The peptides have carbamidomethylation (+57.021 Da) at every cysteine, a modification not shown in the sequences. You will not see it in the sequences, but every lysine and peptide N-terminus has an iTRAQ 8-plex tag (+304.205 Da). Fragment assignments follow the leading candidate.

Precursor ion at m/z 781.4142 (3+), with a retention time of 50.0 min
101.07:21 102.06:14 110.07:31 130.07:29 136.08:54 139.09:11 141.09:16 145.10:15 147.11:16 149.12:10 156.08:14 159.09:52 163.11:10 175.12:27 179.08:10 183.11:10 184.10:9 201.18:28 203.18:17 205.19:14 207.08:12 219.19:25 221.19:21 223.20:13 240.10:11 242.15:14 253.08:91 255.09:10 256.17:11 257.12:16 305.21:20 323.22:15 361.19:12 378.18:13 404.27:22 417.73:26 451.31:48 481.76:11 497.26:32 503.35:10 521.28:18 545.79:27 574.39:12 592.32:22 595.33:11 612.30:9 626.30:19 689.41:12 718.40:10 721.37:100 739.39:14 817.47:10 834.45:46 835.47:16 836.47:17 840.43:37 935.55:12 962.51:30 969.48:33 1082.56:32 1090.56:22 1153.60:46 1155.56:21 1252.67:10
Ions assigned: {"175.12": "y1+", "497.26": "y4+", "626.30": "y5+", "739.39": "y6+", "840.43": "y7+", "969.48": "y8+", "1082.56": "y9+", "1153.60": "y10+", "1252.67": "y11+", "521.28": "b2+", "592.32": "b3+", "721.37": "b4+", "834.45": "b5+", "962.51": "b6+", "1090.56": "b7+", "361.19": "y6-H2O++", "101.07": "imm Q", "102.06": "imm E", "110.07": "imm H"}
Candidate: SEAEIQQVALETLEGHQR
Reliability: confident
Precursor error: +1.2 ppm; Explained intensity: 40%; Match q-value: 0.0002; Protein: Flotillin-1 (C7M84_011035, A0A3R7PLU5); Protein positions: 118-135; Protein's organism: Penaeus vannamei; Measured neutral mass: 2341.221 Da

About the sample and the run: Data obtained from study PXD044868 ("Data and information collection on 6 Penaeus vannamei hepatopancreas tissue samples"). The sample analysed here came from Penaeus vannamei. The sample: material: hepatopancreas; treatment: white spot syndrome virus infection; time: 12 h post infection. The digestion used trypsin. Spectra from Q Exactive HF.